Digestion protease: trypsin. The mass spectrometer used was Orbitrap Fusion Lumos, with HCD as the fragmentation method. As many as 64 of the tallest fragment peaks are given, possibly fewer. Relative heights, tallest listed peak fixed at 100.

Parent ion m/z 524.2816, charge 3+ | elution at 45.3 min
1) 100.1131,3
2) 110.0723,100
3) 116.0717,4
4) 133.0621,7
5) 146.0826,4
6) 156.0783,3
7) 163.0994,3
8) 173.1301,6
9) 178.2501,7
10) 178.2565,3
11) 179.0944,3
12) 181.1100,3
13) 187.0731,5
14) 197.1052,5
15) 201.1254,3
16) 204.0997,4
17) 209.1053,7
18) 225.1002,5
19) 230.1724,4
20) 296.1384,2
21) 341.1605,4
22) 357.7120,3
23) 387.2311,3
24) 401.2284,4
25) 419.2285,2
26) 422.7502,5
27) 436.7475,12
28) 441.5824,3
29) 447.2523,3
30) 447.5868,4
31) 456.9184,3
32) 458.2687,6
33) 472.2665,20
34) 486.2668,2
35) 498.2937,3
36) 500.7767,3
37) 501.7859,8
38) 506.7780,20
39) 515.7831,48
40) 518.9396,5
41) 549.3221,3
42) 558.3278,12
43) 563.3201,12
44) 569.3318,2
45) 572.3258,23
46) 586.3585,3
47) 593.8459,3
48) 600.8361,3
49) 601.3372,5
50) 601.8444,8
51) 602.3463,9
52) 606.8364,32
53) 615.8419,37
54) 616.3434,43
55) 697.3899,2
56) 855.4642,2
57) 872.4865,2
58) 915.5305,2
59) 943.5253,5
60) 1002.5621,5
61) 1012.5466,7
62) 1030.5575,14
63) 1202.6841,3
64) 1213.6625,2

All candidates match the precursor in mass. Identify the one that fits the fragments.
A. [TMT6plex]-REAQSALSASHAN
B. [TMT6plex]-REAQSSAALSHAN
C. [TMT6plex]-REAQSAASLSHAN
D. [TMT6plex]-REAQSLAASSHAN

C: [TMT6plex]-REAQSAASLSHAN.

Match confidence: 99%
Fragment assignments:
m/z 110.0723: imm H
m/z 133.0621: y_1+
m/z 173.1301: internal-SL-CO
m/z 181.1100: internal-HA-CO
m/z 187.0731: y_2-NH3+
m/z 197.1052: internal-SH-CO
m/z 201.1254: internal-SL
m/z 204.0997: y_2+
m/z 209.1053: internal-HA
m/z 225.1002: internal-SH
m/z 230.1724: tag ion
m/z 296.1384: internal-SHA
m/z 341.1605: y_3+
m/z 357.7120: b_4++
m/z 401.2284: b_5++
m/z 436.7475: b_6++
m/z 472.2665: b_7++
m/z 498.2937: b_2-NH3+
m/z 506.7780: b_8-H2O++
m/z 515.7831: b_8++
m/z 563.3201: b_9-H2O++
m/z 569.3318: b_3-NH3+
m/z 572.3258: b_9++
m/z 586.3585: b_3+
m/z 606.8364: b_10-H2O++
m/z 615.8419: b_10++
m/z 616.3434: b_10++ isotope
m/z 697.3899: b_4-NH3+
m/z 855.4642: b_6-NH3+
m/z 872.4865: b_6+
m/z 915.5305: a_7+
m/z 943.5253: b_7+
m/z 1002.5621: a_8+
m/z 1012.5466: b_8-H2O+
m/z 1030.5575: b_8+